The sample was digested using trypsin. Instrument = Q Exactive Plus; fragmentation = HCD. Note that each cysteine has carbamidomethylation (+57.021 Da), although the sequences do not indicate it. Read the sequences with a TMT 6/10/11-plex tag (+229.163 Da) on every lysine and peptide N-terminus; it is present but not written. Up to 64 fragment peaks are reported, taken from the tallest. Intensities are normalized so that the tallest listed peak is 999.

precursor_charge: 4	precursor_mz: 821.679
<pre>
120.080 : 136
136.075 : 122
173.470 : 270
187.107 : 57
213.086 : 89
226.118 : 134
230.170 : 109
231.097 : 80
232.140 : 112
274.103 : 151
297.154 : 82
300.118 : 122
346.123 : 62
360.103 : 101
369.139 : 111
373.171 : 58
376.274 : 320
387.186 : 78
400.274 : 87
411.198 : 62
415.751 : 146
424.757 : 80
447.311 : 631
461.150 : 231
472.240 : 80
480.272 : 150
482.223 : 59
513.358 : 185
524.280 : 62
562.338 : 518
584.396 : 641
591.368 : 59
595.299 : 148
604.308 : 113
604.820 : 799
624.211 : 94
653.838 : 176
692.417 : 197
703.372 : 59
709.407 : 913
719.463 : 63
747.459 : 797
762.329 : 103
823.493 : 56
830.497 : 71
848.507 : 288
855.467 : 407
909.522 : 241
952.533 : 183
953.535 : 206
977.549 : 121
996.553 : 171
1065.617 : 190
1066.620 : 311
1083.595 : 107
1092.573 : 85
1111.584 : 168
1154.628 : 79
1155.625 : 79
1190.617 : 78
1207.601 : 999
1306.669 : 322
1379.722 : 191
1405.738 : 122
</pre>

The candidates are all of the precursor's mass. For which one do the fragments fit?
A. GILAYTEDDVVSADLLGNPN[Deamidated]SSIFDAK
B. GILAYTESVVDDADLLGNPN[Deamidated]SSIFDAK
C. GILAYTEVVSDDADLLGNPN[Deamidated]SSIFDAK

A - GILAYTEDDVVSADLLGNPN[Deamidated]SSIFDAK.

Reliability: very strong
Fragment ions: 1207.601 (b9), 709.407 (y4), 604.820 (y9++), 747.459 (b5), 584.396 (b4), 447.311 (y2), 562.338 (y3), 1306.669 (b10), 376.274 (y1), 848.507 (b6), 909.522 (y6), 461.150 (int(TEDD)), 513.358 (b3), 996.553 (y7), 1111.584 (y8), 274.103 (int(SAD)), 120.080 (immonium F), 136.075 (immonium Y), 1405.738 (b11), 300.118 (int(PN[Deamidated]S)), 977.549 (b7), 230.170 (whole tag), 360.103 (int(EDD)), 213.086 (int(PN[Deamidated])), 400.274 (b2), 1092.573 (b8), 231.097 (int(TE)), 387.186 (int(SADL)), 1190.617 (y9-H2O), 830.497 (b6-H2O), 719.463 (a5), 346.123 (int(TED)), 373.171 (int(VSAD)), 187.107 (int(VS))